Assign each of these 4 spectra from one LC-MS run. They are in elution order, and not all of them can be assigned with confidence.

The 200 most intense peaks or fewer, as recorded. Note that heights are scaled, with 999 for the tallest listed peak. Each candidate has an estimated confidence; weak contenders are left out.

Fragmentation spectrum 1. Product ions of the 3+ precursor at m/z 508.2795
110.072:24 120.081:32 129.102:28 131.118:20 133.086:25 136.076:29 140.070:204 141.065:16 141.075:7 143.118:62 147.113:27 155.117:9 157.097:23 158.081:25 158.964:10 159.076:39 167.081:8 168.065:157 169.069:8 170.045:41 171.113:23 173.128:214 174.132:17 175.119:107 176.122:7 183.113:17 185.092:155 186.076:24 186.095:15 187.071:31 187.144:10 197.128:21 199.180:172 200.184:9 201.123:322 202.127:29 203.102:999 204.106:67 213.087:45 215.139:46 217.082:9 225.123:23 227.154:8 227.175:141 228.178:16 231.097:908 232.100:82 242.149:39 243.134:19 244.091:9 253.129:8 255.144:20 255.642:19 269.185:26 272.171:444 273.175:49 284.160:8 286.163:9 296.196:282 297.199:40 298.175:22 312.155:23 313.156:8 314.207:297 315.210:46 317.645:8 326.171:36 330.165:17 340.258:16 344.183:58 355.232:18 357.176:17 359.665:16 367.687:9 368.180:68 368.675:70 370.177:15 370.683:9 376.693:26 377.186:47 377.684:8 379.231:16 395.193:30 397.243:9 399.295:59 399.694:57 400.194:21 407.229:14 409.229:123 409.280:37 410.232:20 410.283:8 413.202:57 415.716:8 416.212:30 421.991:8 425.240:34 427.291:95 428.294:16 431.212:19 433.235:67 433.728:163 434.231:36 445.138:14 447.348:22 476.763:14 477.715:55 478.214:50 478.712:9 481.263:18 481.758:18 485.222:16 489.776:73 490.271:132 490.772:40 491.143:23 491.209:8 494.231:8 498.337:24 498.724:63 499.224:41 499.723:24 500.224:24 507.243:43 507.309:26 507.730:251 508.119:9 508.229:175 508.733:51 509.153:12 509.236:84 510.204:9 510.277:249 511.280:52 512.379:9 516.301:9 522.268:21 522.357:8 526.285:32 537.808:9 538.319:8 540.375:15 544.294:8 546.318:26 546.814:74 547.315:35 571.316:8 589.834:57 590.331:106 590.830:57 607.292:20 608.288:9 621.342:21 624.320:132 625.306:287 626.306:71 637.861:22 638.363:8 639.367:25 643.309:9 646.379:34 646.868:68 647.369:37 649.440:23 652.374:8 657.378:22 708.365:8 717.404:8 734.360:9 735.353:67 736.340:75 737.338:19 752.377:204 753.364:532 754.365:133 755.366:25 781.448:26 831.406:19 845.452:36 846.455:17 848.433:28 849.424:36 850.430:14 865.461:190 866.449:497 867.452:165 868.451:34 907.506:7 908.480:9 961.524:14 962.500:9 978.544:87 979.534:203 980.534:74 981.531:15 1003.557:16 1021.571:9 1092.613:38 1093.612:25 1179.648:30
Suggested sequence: TELSLLLQN[Deamidated]THPR
Match probability: 70%
Other possibilities: TELSLLLQ[Deamidated]NTHPR 25%
Peak assignments (best match): y1+ (175.119) | y2+ (272.171) | y3+ (409.229) | y4+ (510.277) | y4++ (255.642) | y5+ (625.306) | y6+ (753.364) | y6++ (377.186) | y7+ (866.449) | y7++ (433.728) | y8+ (979.534) | y8++ (490.271) | y9+ (1092.613) | y9++ (546.814) | y10+ (1179.648) | y10++ (590.331) | y11++ (646.868) | b2+ (231.097) | b3+ (344.183) | b4+ (431.212) | b5+ (544.294) | b6+ (657.378) | y2-NH3+ (255.144) | y5-H2O+ (607.292) | y5-NH3+ (608.288) | y6-H2O+ (735.353) | y6-NH3+ (736.340) | y6-H2O++ (368.180) | y6-NH3++ (368.675) | y7-H2O+ (848.433) | y7-NH3+ (849.424) | y8-H2O+ (961.524) | y8-NH3+ (962.500) | y8-H2O++ (481.263) | y8-NH3++ (481.758) | y9-H2O++ (537.808) | y11-H2O++ (637.861) | b2-H2O+ (213.087) | b3-H2O+ (326.171) | b4-H2O+ (413.202) | b5-H2O+ (526.285) | b6-H2O+ (639.367) | a2+ (203.102) | a5+ (516.301) | internal-LS-CO (173.128) | internal-LS-H2O (183.113) | internal-LL-CO (199.180) | internal-LS (201.123) | internal-EL-CO (215.139) | internal-N[Deamidated]T (217.082) | internal-EL-H2O (225.123) | internal-LL (227.175) | internal-LQ (242.149) | internal-EL (243.134) | internal-QN[Deamidated] (244.091) | internal-LSL-H2O (296.196) | internal-ELS-H2O (312.155) | internal-LSL (314.207) | internal-ELS (330.165) | internal-LLL (340.258) | internal-LLQ (355.232) | internal-LQN[Deamidated] (357.176) | internal-LSLL (427.291) | H immonium (110.072) | internal-LS-CO isotope (174.132) | y1+ isotope (176.122) | internal-LL-CO isotope (200.184) | internal-LS isotope (202.127) | a2+ isotope (204.106) | internal-LL isotope (228.178) | b2+ isotope (232.100) | y2+ isotope (273.175) | internal-LSL-H2O isotope (297.199) | internal-ELS-H2O isotope (313.156) | internal-LSL isotope (315.210) | y6++ isotope (377.684) | y3+ isotope (410.232) | internal-LSLL isotope (428.294) | y7++ isotope (434.231) | y8++ isotope (490.772) | y4+ isotope (511.280) | y9++ isotope (547.315) | y10++ isotope (590.830) | y5+ isotope (626.306) | y11-H2O++ isotope (638.363) | y11++ isotope (647.369) | y6-NH3+ isotope (737.338) | y6+ isotope (754.365) | y6+ 2nd isotope (755.366) | y7-NH3+ isotope (850.430) | y7+ isotope (867.452) | y7+ 2nd isotope (868.451) | y8+ isotope (980.534) | y8+ 2nd isotope (981.531) | y9+ isotope (1093.612)

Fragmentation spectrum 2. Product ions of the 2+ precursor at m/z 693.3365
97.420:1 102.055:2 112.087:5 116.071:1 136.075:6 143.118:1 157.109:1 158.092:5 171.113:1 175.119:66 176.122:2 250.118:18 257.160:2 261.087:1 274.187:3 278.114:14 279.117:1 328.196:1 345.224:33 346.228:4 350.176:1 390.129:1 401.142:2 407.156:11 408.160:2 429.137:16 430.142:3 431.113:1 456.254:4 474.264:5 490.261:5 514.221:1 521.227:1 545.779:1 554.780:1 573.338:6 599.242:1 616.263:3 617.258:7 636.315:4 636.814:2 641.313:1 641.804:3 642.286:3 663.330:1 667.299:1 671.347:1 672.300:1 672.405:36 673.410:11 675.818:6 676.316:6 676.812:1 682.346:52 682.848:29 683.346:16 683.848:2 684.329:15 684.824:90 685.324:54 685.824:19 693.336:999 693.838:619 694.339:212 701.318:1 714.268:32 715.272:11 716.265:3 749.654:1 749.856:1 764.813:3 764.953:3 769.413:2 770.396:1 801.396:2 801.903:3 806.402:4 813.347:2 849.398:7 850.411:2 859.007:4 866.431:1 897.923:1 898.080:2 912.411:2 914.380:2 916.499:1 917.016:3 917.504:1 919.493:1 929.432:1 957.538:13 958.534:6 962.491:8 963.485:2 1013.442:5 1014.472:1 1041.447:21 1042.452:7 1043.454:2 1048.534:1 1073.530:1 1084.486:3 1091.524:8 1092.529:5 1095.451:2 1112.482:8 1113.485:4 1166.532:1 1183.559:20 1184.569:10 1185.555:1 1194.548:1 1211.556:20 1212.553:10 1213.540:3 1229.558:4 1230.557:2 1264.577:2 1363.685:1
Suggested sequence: NYELGDVVEAVR plus a sodium ion in place of a proton (+21.982 Da), site not determined
Match probability: 90%
Peak assignments: y1+ (175.119) | y2+ (274.187) | y3+ (345.224) | y4+ (474.264) | y5+ (573.338) | y6+ (672.405) | y9+ (957.538) | y10++ (554.780) | y11++ (636.315) | b2+ (278.114) | b3+ (429.137) | b5+ (599.242) | b6+ (714.268) | b7+ (813.347) | b8+ (912.411) | b9+ (1041.447) | b10+ (1112.482) | b11+ (1211.556) | y1-H2O+ (157.109) | y1-NH3+ (158.092) | y2-NH3+ (257.160) | y3-NH3+ (328.196) | y4-H2O+ (456.254) | y7-H2O+ (769.413) | y7-NH3+ (770.396) | y10-NH3+ (1091.524) | y10-H2O++ (545.779) | b2-NH3+ (261.087) | b10-NH3+ (1095.451) | a2+ (250.118) | a3+ (401.142) | a10+ (1084.486) | a11+ (1183.559) | precursor-H2O++ (684.329) | precursor-NH3++ (684.824) | precursor++ (693.336) | internal-LG-CO (143.118) | internal-LG (171.113) | E immonium (102.055) | R-NH3 immonium (112.087) | Y immonium (136.075) | y1+ isotope (176.122) | b2+ isotope (279.117) | y3+ isotope (346.228) | b3+ isotope (430.142) | y11++ isotope (636.814) | y6+ isotope (673.410) | precursor-NH3++ isotope (685.324) | precursor-NH3++ 2nd isotope (685.824) | precursor++ isotope (693.838) | precursor++ 2nd isotope (694.339) | b6+ isotope (715.272) | y9+ isotope (958.534) | b9+ isotope (1042.452) | b9+ 2nd isotope (1043.454) | y10-NH3+ isotope (1092.529) | b10+ isotope (1113.485) | a11+ isotope (1184.569) | b11+ isotope (1212.553)

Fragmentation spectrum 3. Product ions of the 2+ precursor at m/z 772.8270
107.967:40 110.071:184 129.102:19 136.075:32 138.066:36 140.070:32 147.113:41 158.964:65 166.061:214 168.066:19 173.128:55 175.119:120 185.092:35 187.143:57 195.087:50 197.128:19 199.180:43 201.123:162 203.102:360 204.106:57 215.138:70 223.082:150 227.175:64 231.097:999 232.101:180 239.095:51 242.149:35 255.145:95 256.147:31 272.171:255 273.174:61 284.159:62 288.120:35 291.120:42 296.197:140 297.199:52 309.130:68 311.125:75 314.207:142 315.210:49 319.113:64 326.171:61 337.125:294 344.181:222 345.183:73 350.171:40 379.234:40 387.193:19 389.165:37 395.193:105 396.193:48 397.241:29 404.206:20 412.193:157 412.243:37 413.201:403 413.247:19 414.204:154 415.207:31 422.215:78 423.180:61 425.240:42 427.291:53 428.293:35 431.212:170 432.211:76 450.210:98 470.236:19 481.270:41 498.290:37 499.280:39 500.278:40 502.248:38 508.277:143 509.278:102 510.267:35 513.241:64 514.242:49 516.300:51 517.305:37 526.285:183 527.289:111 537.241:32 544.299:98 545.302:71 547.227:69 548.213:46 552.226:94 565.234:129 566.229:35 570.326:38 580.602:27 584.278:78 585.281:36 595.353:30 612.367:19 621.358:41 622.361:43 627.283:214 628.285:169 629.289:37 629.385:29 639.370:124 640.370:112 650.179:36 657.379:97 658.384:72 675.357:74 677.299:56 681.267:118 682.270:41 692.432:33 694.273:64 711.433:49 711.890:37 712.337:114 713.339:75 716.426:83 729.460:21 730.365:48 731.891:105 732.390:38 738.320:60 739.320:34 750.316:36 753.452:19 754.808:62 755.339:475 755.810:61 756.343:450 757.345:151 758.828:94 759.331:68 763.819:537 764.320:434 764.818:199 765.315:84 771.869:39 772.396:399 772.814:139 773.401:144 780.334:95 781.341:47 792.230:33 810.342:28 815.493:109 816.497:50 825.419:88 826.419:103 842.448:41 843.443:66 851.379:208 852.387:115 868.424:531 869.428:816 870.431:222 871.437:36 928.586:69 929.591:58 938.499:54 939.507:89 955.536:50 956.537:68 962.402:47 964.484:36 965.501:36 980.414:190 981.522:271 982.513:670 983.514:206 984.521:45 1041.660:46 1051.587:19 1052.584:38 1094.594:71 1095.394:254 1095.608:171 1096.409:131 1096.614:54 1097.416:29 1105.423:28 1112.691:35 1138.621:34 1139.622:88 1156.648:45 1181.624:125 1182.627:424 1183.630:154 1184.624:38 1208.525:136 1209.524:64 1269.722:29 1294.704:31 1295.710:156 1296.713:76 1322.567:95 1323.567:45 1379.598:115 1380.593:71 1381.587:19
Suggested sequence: [+27.9949]-HGNLDEAVEEC[+45.9877]VR
Match probability: 35%
Peak assignments: y1+ (175.119) | y3+ (423.180) | y4+ (552.226) | y5+ (681.267) | y6+ (780.334) | y7+ (851.379) | y8+ (980.414) | y10+ (1208.525) | y11+ (1322.567) | y12+ (1379.598) | b1+ (166.061) | b2+ (223.082) | b3+ (337.125) | b4+ (450.210) | b5+ (565.234) | b6+ (694.273) | y8-H2O+ (962.402) | b3-H2O+ (319.113) | b5-H2O+ (547.227) | b5-NH3+ (548.213) | a1+ (138.066) | a2+ (195.087) | a3+ (309.130) | a4+ (422.215) | a5+ (537.241) | precursor-H2O++ (763.819) | H immonium (110.071) | y5+ isotope (682.270) | precursor-H2O++ isotope (764.320) | precursor-H2O++ 2nd isotope (764.818) | precursor-H2O++ 3rd isotope (765.315) | y6+ isotope (781.341) | y7+ isotope (852.387) | y10+ isotope (1209.524) | y11+ isotope (1323.567) | y12+ isotope (1380.593) | y12+ 2nd isotope (1381.587)

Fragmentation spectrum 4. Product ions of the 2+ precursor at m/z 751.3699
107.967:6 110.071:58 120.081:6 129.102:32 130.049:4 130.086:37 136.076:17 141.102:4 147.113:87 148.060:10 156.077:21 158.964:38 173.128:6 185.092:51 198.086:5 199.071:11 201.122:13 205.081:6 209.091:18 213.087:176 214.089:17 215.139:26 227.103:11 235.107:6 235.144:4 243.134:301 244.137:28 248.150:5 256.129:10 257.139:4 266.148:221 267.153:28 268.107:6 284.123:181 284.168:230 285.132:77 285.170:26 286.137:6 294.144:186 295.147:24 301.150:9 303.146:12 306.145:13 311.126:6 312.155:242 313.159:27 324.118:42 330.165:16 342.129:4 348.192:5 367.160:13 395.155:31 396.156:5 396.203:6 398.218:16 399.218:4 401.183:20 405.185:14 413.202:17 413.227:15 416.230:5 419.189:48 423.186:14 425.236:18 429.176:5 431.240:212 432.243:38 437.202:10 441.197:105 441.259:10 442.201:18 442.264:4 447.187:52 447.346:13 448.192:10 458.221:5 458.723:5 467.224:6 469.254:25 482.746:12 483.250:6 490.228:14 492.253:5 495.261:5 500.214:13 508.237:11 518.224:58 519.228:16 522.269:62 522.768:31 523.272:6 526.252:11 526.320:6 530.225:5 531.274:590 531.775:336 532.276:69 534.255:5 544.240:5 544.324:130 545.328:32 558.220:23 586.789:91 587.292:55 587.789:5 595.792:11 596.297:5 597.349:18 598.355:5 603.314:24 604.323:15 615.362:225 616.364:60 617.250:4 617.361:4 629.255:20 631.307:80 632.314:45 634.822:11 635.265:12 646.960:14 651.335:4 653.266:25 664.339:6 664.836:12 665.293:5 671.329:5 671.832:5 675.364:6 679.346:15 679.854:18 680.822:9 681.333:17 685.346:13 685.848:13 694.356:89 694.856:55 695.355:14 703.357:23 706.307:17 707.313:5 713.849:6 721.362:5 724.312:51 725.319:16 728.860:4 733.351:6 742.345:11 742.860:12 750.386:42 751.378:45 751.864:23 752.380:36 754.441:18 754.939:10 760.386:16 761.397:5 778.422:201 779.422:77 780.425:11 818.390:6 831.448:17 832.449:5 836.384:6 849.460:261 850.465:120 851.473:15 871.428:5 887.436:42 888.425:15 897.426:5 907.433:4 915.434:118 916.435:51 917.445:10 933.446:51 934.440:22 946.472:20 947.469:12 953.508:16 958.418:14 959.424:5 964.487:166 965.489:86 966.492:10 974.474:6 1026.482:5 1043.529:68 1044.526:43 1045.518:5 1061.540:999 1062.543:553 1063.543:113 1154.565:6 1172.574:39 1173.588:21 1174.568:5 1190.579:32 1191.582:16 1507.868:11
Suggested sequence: ES[Dehydrated]LEPDAYALFHK
Match probability: 50%
Other possibilities: E[Dehydrated]SLEPDAYALFHK 35%
Peak assignments (best match): y1+ (147.113) | y2+ (284.168) | y3+ (431.240) | y4+ (544.324) | y5+ (615.362) | y6+ (778.422) | y7+ (849.460) | y7++ (425.236) | y8+ (964.487) | y8++ (482.746) | y9+ (1061.540) | y9++ (531.274) | y10+ (1190.579) | y10++ (595.792) | b2+ (199.071) | b3+ (312.155) | b4+ (441.197) | b7+ (724.312) | b9+ (958.418) | y1-H2O+ (129.102) | y1-NH3+ (130.086) | y3-H2O+ (413.227) | y8-H2O+ (946.472) | y9-H2O+ (1043.529) | y9-H2O++ (522.269) | y10-H2O+ (1172.574) | y10-H2O++ (586.789) | b3-H2O+ (294.144) | b4-H2O+ (423.186) | b6-H2O+ (635.265) | b7-H2O+ (706.307) | a4+ (413.202) | precursor-NH3++ (742.860) | internal-PD-CO (185.092) | internal-EP-H2O (209.091) | internal-PD (213.087) | internal-LE-CO (215.139) | internal-EP (227.103) | internal-AY (235.107) | internal-LE (243.134) | internal-FH-CO (257.139) | internal-PDA (284.123) | internal-FH (285.132) | internal-AYA (306.145) | internal-EPD-H2O (324.118) | internal-EPD (342.129) | internal-YAL (348.192) | internal-LFH (398.218) | internal-PDAY (447.187) | internal-ALFH (469.254) | internal-YALF (495.261) | internal-PDAYA (518.224) | internal-PDAYAL (631.307) | H immonium (110.071) | F immonium (120.081) | Y immonium (136.076) | internal-PD isotope (214.089) | internal-LE isotope (244.137) | y2+ isotope (285.170) | internal-FH isotope (286.137) | b3-H2O+ isotope (295.147) | b3+ isotope (313.159) | internal-LFH isotope (399.218) | y3+ isotope (432.243) | b4+ isotope (442.201) | internal-PDAY isotope (448.192) | y8++ isotope (483.250) | internal-PDAYA isotope (519.228) | y9-H2O++ isotope (522.768) | y9-H2O++ 2nd isotope (523.272) | y9++ isotope (531.775) | y9++ 2nd isotope (532.276) | y4+ isotope (545.328) | y10-H2O++ isotope (587.292) | y10-H2O++ 2nd isotope (587.789) | y10++ isotope (596.297) | y5+ isotope (616.364) | internal-PDAYAL isotope (632.314) | b7-H2O+ isotope (707.313) | b7+ isotope (725.319) | y6+ isotope (779.422) | y6+ 2nd isotope (780.425) | y7+ isotope (850.465) | y7+ 2nd isotope (851.473) | y8-H2O+ isotope (947.469) | b9+ isotope (959.424) | y8+ isotope (965.489) | y8+ 2nd isotope (966.492) | y9-H2O+ isotope (1044.526) | y9+ isotope (1062.543) | y9+ 2nd isotope (1063.543) | y10-H2O+ isotope (1173.588) | y10+ isotope (1191.582)

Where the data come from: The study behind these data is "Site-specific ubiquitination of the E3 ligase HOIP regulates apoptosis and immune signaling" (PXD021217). Biological source: Homo sapiens. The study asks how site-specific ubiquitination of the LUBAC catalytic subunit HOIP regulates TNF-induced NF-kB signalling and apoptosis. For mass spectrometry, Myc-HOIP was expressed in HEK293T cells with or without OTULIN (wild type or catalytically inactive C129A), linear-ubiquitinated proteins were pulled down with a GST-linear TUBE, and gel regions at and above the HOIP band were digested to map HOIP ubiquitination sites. The sample: strain: HEK293T; material: cells; extract: GST-linear TUBE pulldown, in-gel tryptic digest. Digestion enzyme: trypsin. For these measurements the instrument was Q Exactive and fragmentation was done by HCD.